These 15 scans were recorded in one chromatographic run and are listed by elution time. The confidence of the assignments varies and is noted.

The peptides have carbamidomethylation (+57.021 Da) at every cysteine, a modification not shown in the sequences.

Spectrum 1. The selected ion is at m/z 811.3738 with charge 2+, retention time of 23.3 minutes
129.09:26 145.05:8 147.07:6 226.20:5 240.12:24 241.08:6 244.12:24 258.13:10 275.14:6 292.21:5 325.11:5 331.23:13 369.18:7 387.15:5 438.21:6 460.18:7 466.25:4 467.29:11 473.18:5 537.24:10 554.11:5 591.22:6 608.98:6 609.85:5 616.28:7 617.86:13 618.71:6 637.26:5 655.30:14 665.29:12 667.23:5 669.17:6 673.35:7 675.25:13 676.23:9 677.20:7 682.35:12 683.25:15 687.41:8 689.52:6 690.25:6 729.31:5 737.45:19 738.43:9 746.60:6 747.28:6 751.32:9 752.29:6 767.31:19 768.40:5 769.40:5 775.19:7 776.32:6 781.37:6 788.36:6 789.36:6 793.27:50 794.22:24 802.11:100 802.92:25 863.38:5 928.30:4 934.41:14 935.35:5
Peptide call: EQEKGDGSDSKESPK via the M+1 peak
Estimated probability: 0.99
Calculated mass: 1619.7275 Da
Source protein: La-related protein 1 (Larp1, Q6ZQ58)
Peaks accounted for: 147.07 y1; 244.12 y2; 331.23 y3; 460.18 y4; 675.25 y6; 934.41 y9; 617.86 y12^2; 682.35 y13^2; 258.13 b2; 387.15 b3; 687.41 b6; 129.09 y1-H2O; 226.20 y2-H2O; 737.45 y14-H2O^2; 240.12 b2-H2O; 369.18 b3-H2O; 928.30 b9-H2O; 802.11 parent-H2O^2; 935.35 y9 13C

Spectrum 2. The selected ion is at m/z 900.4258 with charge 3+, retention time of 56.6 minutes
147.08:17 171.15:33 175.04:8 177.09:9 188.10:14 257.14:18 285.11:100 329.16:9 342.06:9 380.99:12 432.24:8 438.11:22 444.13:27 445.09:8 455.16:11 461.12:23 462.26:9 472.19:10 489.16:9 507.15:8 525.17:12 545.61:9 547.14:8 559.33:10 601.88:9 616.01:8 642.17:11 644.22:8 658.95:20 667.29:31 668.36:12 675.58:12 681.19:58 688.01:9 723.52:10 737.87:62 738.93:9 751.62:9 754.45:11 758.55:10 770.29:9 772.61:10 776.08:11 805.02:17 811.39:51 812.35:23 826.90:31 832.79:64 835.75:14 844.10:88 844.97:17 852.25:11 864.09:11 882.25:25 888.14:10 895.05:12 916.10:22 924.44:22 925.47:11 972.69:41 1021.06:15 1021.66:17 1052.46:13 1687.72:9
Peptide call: GFP[Oxidation]GNP[Oxidation]GPP[Oxidation]GSP[Oxidation]GAAGHQGAIGSP[Oxidation]GPAGPR
Estimated probability: 0.65
Competing matches: GFP[Oxidation]GNP[Oxidation]GPP[Oxidation]GSP[Oxidation]GAAGHQGAIGSPGP[Oxidation]AGPR (confidence 0.10); other (confidence 0.25)
Peaks accounted for (top candidate): 175.04 y1; 329.16 y3; 667.29 y7; 754.45 y8; 811.39 y9; 924.44 y10; 1052.46 y12; 688.01 y15^2; 723.52 y16^2; 844.10 y19^2; 916.10 y21^2; 972.69 y22^2; 1021.06 y23^2; 681.19 y23^3; 737.87 y25^3; 832.79 y28^3; 489.16 b5; 472.19 b5-NH3; 642.17 b7-NH3; 852.25 b9-NH3; 177.09 a2; 461.12 a5; 751.62 b17-H2O^2 or b17-NH3^2; 668.36 y7 13C; 812.35 y9 13C; 925.47 y10 13C

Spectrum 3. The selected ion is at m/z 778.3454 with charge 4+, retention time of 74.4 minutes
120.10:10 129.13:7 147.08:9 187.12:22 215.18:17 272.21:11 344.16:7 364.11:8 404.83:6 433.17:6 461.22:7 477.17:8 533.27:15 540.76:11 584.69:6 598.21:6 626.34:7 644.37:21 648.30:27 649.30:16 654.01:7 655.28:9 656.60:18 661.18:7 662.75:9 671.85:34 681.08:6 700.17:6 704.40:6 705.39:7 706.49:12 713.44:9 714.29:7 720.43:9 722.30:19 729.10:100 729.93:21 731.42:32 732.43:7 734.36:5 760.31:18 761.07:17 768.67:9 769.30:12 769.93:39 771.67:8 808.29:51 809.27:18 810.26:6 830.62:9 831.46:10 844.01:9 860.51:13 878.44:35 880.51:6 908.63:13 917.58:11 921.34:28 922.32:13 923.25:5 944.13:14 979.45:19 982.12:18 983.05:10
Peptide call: KKDHQDYCEVCQQGGEIILCDTCPR via the M+1 peak
Estimated probability: 0.99
Calculated mass: 3108.3522 Da
Source protein: Chromodomain-helicase-DNA-binding protein 4 (Chd4, E9QAS4)
Peaks accounted for: 272.21 y2; 533.27 y4; 648.30 y5; 808.29 y6; 404.83 y6^2; 921.34 y7; 461.22 y7^2; 760.31 y13^2; 129.13 b2^2; 860.51 b13^2; 917.58 b15^2; 982.12 b16^2; 655.28 b16^3; 734.36 b6-H2O; 344.16 a3; 809.27 y6 13C; 922.32 y7 13C

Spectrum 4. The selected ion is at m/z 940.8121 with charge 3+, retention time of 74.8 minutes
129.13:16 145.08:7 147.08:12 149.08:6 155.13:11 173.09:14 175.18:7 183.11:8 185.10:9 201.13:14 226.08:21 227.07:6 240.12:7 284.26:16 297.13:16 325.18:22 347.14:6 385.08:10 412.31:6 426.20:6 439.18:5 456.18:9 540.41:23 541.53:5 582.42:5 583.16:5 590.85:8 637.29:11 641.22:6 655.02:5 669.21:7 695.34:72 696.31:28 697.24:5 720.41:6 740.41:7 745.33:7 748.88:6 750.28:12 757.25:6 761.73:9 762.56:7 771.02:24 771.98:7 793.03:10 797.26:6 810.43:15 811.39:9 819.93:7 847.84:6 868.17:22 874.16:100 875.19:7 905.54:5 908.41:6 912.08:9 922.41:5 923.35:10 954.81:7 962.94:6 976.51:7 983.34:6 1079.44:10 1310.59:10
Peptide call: VTPGAVSQEQGQSLEKTPGDDPAAPLAR via the M+1 peak
Estimated probability: 0.90
Calculated mass: 2818.4097 Da
Source protein: Peroxynitrite isomerase THAP4 (Thap4, Q6P3Z3)
Peaks accounted for: 175.18 y1; 456.18 y4; 695.34 y7; 810.43 y8; 1079.44 y11; 540.41 y11^2; 590.85 y12^2; 655.02 y13^2; 912.08 y18^2; 1310.59 y26^2; 874.16 y26^3; 201.13 b2; 426.20 b5; 740.41 b8; 439.18 y4-NH3; 908.41 y9-NH3; 183.11 b2-H2O; 173.09 a2; 696.31 y7 13C; 811.39 y8 13C

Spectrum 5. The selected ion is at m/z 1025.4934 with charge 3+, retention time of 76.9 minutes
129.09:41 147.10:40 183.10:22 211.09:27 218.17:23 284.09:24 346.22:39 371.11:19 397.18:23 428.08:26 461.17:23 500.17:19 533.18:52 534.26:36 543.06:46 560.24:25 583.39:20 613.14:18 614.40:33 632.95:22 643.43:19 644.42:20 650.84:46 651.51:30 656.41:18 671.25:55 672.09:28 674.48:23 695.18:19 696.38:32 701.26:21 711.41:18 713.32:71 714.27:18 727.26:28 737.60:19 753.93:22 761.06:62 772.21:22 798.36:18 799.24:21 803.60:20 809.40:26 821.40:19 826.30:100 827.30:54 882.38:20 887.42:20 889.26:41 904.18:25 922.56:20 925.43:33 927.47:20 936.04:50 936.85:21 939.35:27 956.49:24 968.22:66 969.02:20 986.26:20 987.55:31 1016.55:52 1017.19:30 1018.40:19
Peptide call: LPADSENVLVTPSQDDQVEM[Oxidation]SQNVDKAK via the M+1 peak
Estimated probability: 0.98
Calculated mass: 3072.4557 Da
Peaks accounted for: 147.10 y1; 218.17 y2; 346.22 y3; 461.17 y4; 560.24 y5; 889.26 y8; 583.39 y10^2; 632.95 y11^2; 968.22 y17^2; 987.55 y27^3; 211.09 b2; 397.18 b4; 613.14 b6; 727.26 b7; 826.30 b8; 939.35 b9; 129.09 y1-H2O; 183.10 a2; 798.36 a8; 827.30 b8 13C

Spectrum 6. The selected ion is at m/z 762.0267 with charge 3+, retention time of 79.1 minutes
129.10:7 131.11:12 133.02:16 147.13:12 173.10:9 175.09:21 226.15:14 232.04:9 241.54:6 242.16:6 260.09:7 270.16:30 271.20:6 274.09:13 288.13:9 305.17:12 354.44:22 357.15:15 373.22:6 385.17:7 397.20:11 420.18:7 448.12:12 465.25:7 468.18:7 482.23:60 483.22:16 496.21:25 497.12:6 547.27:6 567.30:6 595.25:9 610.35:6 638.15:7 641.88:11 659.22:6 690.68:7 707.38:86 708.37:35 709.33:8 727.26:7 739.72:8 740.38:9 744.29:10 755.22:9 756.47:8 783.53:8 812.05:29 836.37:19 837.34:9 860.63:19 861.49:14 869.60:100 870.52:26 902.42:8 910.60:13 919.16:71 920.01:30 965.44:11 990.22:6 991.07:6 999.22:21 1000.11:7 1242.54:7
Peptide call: SSLCVN[Deamidated]GSHVYNEEPQPPLR
Estimated probability: 0.95
Calculated mass: 2283.0590 Da
Source protein: Rab11 family-interacting protein 5 (Rab11fip5, Q8R361)
Peaks accounted for: 175.09 y1; 385.17 y3; 482.23 y4; 242.16 y4^2; 610.35 y5; 707.38 y6; 354.44 y6^2; 836.37 y7; 965.44 y8; 1242.54 y10; 739.72 y12^2; 783.53 y13^2; 812.05 y14^2; 869.60 y15^2; 919.16 y16^2; 448.12 b4; 547.27 b5; 270.16 y2-H2O; 465.25 y4-NH3; 260.09 a3; 420.18 a4; 288.13 y2 or b3; 999.22 y17^2 or b18^2; 483.22 y4 13C; 708.37 y6 13C; 837.34 y7 13C

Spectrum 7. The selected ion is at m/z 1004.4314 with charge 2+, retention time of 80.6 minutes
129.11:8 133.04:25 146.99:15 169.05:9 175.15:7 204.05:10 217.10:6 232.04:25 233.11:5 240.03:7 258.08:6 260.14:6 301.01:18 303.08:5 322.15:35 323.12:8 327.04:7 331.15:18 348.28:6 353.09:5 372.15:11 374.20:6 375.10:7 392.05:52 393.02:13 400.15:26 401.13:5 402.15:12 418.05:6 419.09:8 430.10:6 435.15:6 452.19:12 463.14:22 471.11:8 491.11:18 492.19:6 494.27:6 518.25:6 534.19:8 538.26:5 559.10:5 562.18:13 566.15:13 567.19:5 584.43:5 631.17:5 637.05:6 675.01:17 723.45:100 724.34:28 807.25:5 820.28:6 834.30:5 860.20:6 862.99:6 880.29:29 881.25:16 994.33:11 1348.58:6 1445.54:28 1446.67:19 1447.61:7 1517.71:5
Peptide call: CACVAPPSAVNPCEGDFR via the M+1 peak
Estimated probability: 0.99
Calculated mass: 2005.8445 Da
Source protein: Olfactomedin-like protein 2B (Olfml2b, Q3V1G4)
Peaks accounted for: 175.15 y1; 322.15 y2; 494.27 y4; 880.29 y7; 994.33 y8; 1348.58 y12; 675.01 y12^2; 1445.54 y13; 723.45 y13^2; 232.04 b2; 392.05 b3; 491.11 b4; 562.18 b5; 419.09 y3-H2O; 538.26 y9-H2O^2; 133.04 a1; 204.05 a2; 463.14 a4; 534.19 a5; 631.17 a6; 393.02 b3 13C; 492.19 b4 13C; 881.25 y7 13C; 1446.67 y13 13C

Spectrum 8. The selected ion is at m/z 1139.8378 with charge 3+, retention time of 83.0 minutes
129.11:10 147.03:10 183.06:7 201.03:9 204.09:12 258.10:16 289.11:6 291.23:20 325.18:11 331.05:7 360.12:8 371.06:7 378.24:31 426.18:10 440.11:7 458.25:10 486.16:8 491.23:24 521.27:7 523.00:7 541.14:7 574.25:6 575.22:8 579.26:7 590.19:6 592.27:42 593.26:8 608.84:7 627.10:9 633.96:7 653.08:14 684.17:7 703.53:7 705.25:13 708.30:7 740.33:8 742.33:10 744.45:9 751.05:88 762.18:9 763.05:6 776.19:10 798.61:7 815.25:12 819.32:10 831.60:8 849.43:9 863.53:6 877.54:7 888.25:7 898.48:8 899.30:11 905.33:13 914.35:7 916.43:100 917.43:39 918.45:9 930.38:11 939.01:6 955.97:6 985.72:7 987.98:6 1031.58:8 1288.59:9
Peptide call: STSENKEEDM[Oxidation]LSGTEADAGCGLSDPNLTLSSGK via the M+1 peak
Estimated probability: 0.99
Calculated mass: 3415.4879 Da
Source protein: Leucine-rich repeat-containing protein 47 (Lrrc47, Q505F5)
Peaks accounted for: 147.03 y1; 204.09 y2; 291.23 y3; 378.24 y4; 491.23 y5; 592.27 y6; 705.25 y7; 819.32 y8; 916.43 y9; 1031.58 y10; 1288.59 y13; 776.19 b7; 905.33 b8; 684.17 b12^2; 863.53 b16^2; 129.11 y1-H2O; 360.12 y4-H2O; 574.25 y6-H2O; 575.22 y6-NH3; 898.48 y9-H2O; 987.98 y20-H2O^2; 258.10 b3-H2O; 888.25 b8-NH3; 593.26 y6 13C; 917.43 y9 13C

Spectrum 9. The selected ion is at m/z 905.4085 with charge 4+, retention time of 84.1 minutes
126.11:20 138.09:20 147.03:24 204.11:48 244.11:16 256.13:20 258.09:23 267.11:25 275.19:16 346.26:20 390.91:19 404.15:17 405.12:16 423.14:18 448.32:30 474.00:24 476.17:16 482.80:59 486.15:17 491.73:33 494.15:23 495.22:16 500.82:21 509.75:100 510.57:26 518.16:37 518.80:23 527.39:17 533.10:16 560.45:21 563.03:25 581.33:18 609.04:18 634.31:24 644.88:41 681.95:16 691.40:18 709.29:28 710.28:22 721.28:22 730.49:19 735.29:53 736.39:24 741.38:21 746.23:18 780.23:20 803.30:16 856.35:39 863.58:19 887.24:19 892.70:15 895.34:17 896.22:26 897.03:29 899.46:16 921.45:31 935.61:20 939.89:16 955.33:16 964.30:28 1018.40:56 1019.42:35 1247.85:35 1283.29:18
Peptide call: EHGVASQADSAAPSERFEGPCIDSTPWTTEEQK via the M+1 peak
Estimated probability: 0.99
Calculated mass: 3616.6012 Da
Source protein: DnaJ homolog subfamily C member 2 (Dnajc2, P54103)
Peaks accounted for: 147.03 y1; 275.19 y2; 138.09 y2^2; 404.15 y3; 533.10 y4; 634.31 y5; 735.29 y6; 921.45 y7; 1018.40 y8; 509.75 y8^2; 560.45 y9^2; 939.89 y16^2; 1247.85 y21^2; 1283.29 y22^2; 267.11 b2; 423.14 b4; 494.15 b5; 581.33 b6; 709.29 b7; 780.23 b8; 390.91 b8^2; 895.34 b9; 448.32 b9^2; 491.73 b10^2; 527.39 b11^2; 935.61 b18^2; 258.09 y2-NH3; 476.17 b5-H2O; 964.30 b10-H2O or b19^2; 736.39 y6 13C; 1019.42 y8 13C

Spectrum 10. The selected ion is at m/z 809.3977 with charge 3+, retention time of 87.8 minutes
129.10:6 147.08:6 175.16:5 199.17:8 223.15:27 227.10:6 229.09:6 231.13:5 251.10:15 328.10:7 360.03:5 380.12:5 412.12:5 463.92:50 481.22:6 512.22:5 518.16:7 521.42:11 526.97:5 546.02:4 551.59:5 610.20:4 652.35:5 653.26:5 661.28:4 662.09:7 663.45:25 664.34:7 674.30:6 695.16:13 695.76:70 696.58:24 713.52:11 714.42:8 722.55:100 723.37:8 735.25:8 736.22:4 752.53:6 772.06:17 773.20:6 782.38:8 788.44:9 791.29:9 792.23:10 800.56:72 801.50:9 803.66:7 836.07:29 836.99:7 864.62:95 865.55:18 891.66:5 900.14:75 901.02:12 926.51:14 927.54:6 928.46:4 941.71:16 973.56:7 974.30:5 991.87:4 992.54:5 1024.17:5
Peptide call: SYETM[Oxidation]AGAGVPFSAN[Deamidated]GRPLASGIR
Estimated probability: 0.98
Calculated mass: 2425.1696 Da
Source protein: Metastasis-associated protein MTA2 (Mta2, Q9R190)
Peaks accounted for: 175.16 y1; 713.52 y7; 926.51 y9; 463.92 y9^2; 521.42 y10^2; 722.55 y14^2; 772.06 y15^2; 800.56 y16^2; 836.07 y17^2; 864.62 y18^2; 900.14 y19^2; 973.56 y20^2; 1024.17 y21^2; 251.10 b2; 380.12 b3; 481.22 b4; 610.20 b5-H2O; 223.15 a2; 927.54 y9 13C

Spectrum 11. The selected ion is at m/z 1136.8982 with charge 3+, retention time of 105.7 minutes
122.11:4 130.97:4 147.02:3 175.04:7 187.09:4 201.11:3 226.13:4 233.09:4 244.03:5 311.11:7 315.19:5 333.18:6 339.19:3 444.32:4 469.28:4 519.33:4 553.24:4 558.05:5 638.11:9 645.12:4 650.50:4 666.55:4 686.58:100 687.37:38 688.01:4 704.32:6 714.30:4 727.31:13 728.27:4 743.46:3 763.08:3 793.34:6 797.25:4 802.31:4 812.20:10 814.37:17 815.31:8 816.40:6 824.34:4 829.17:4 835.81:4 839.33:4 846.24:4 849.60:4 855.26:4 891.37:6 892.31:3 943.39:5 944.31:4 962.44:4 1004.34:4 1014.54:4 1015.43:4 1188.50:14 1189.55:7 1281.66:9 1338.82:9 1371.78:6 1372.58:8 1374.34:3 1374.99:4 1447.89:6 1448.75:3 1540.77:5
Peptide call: AAGEGQFANWPQGN[Deamidated]RLPGALPPYAESPPCVVR via the M+1 peak
Estimated probability: 0.65
Competing matches: AAGEGQFANWPQ[Deamidated]GNRLPGALPPYAESPPCVVR via the M+1 peak (confidence 0.20); AAGEGQFANWPQGNRLPGALPPYAESPPCVVR via the M+2 peak (confidence 0.05)
Source protein: Putative gag-pol protein (gag-pol, A0A346I7J8)
Peaks accounted for (top candidate): 175.04 y1; 187.09 y3^2; 727.31 y6; 814.37 y7; 943.39 y8; 638.11 y11^2; 686.58 y12^2; 1281.66 y23^2; 1338.82 y24^2; 1374.34 y25^2; 1447.89 y26^2; 846.24 b9; 962.44 b19^2; 311.11 b4-H2O; 714.30 b8-H2O; 704.32 a8; 1188.50 y22^2 or b23-H2O^2; 728.27 y6 13C; 815.31 y7 13C; 944.31 y8 13C

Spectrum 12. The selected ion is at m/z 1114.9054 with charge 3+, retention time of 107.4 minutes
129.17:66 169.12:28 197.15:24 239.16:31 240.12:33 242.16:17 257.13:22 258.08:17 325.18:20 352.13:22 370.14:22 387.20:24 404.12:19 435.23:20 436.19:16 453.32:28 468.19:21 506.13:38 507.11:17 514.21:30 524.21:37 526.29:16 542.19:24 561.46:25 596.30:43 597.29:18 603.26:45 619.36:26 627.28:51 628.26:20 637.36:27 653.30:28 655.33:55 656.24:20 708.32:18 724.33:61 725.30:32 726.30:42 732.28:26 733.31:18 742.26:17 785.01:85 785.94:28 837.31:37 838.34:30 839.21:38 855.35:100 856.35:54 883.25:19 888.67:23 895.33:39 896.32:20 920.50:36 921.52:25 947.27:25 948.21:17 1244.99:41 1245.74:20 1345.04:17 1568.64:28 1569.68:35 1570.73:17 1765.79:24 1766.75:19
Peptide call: KN[Ammonia-loss]GSTAIAEPVASLQKPVPVFGCIYEAQQEK
Estimated probability: 0.65
Competing matches: other (confidence 0.35)
Peaks accounted for: 404.12 y3; 603.26 y5; 732.28 y6; 895.33 y7; 1568.64 y13; 785.01 y13^2; 883.25 y15^2; 947.27 y16^2; 1244.99 y22^2; 1345.04 y24^2; 370.14 b4; 542.19 b6; 655.33 b7; 726.30 b8; 855.35 b9; 526.29 b11^2; 387.20 y3-NH3; 352.13 b4-H2O; 524.21 b6-H2O; 637.36 b7-H2O; 708.32 b8-H2O; 837.31 b9-H2O; 627.28 a7; 514.21 y4-H2O or a6; 656.24 b7 13C; 856.35 b9 13C; 896.32 y7 13C; 1569.68 y13 13C

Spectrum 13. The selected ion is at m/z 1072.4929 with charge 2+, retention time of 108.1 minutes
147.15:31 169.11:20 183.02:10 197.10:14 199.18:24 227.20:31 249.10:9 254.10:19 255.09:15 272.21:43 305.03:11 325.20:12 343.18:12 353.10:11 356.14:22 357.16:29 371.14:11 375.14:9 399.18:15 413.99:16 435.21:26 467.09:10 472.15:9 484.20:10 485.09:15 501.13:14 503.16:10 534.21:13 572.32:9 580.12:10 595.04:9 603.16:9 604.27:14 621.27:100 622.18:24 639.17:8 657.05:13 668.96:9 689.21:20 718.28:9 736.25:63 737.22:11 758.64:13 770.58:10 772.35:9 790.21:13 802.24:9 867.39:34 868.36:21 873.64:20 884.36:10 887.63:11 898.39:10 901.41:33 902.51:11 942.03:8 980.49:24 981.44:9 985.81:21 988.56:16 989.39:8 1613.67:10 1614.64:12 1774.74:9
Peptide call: SSPVCGSGMTSLLMN[Deamidated]SVYPR
Estimated probability: 0.99
Calculated mass: 2142.9748 Da
Source protein: Peroxidasin homolog (Pxdn, Q3UQ28)
Peaks accounted for: 272.21 y2; 435.21 y3; 534.21 y4; 621.27 y5; 736.25 y6; 867.39 y7; 980.49 y8; 1613.67 y15; 887.63 y16^2; 371.14 b4; 604.27 y5-NH3; 718.28 y6-H2O; 353.10 b4-H2O; 147.15 a2; 343.18 a4; 503.16 a5; 254.10 b3-H2O or y2-H2O; 622.18 y5 13C; 737.22 y6 13C; 868.36 y7 13C; 981.44 y8 13C; 1614.64 y15 13C

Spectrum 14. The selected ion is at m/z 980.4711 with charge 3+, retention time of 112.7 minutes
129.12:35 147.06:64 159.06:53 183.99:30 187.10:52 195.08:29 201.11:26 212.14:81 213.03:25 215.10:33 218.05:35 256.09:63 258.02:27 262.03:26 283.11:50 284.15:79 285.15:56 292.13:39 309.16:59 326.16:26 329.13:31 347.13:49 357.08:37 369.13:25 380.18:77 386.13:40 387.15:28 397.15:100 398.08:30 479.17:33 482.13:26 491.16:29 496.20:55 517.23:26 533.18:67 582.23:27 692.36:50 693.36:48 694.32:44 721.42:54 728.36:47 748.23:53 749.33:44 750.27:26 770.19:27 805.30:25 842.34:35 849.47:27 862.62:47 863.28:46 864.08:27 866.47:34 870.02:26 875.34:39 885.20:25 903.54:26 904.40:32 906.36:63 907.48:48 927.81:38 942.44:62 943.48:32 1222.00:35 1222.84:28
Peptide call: NPNAVLTCVDDSLSQEYQKELWEAK via the M+2 peak
Estimated probability: 0.98
Calculated mass: 2936.3862 Da
Source protein: Ras GTPase-activating-like protein IQGAP2 (Iqgap2, Q3UQ44)
Peaks accounted for: 147.06 y1; 218.05 y2; 347.13 y3; 533.18 y4; 903.54 y7; 770.19 y12^2; 870.02 y14^2; 927.81 y15^2; 1222.00 y20^2; 212.14 b2; 326.16 b3; 397.15 b4; 496.20 b5; 201.11 y2-NH3; 195.08 b2-NH3; 692.36 b7-H2O; 183.99 a2; 369.13 a4; 159.06 imm. W; 398.08 b4 13C

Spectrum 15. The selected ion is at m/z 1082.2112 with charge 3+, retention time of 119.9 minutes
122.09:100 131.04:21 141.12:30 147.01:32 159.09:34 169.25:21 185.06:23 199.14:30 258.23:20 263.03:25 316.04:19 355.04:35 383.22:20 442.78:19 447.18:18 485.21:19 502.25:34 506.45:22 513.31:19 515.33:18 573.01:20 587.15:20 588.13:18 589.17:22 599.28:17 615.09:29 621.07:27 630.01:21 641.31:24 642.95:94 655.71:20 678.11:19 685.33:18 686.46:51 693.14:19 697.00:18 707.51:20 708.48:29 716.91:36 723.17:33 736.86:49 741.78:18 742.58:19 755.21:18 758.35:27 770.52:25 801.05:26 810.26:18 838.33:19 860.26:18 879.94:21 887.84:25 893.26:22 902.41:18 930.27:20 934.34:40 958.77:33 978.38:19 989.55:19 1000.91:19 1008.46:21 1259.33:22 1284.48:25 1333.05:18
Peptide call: ILPAWM[Oxidation]LAESLSDQSLSTPAEGGDKDVIQR via the M+1 peak
Estimated probability: 0.40
Competing matches: other (confidence 0.60)
Peaks accounted for: 515.33 y4; 258.23 y4^2; 758.35 y6; 1284.48 y12; 642.95 y12^2; 736.86 y14^2; 958.77 y18^2; 199.14 a2; 930.27 b17^2 or y8; 159.09 imm. W

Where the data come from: The origin of the sample is Mus musculus. The study asks how the piRNA-guided protein MIWI2 directs de novo DNA methylation of young transposable elements in male foetal germ cells. Anti-HA affinity purifications from foetal testes of mice carrying HA-tagged SPOCD1 were compared with the same purification from wild-type testes to find SPOCD1-associated proteins, with lysates treated with benzonase. Sample details: material: foetal testis; time: embryonic day 16.5; genotype: Spocd1 HA-tagged (Spocd1HA/+); treatment: benzonase; extract: anti-HA immunoprecipitation. Cleavage enzyme: trypsin. Mass spectrometer Orbitrap Fusion Lumos, fragmentation HCD. MS2 resolution: low (0.5 m/z tolerance).